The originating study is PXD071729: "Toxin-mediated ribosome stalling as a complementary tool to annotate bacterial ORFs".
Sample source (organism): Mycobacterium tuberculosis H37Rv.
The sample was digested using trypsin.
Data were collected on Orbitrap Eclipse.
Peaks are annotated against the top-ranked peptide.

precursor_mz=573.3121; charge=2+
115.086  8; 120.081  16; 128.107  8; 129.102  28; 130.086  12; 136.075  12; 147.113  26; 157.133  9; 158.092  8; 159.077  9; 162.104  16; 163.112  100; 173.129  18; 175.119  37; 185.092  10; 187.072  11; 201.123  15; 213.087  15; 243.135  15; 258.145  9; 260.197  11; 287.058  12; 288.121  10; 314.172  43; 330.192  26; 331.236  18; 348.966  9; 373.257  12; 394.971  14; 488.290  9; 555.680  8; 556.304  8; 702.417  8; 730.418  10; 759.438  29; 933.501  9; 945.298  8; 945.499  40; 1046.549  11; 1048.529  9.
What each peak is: 158.092 y1-NH3, 173.129 a2, 175.119 y1, 201.123 b2, 258.145 b3, 288.121 int. TGE, 314.172 int. DVV, 373.257 y3, 488.290 y4, 702.417 y6, 759.438 y7, 945.499 y9, 1046.549 y10
Best match: VTGEGTIDVVR
Chance of being right: 99%
Runners-up: none
Monoisotopic mass: 1144.6088 Da
Share of listed intensity explained: 36%
Bond coverage: 8 of 10
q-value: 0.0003
From protein: Toxin ParE1 (parE1, P9WHG7)
Neutral mass: 1144.610 Da
Order taken from the database: T6-I7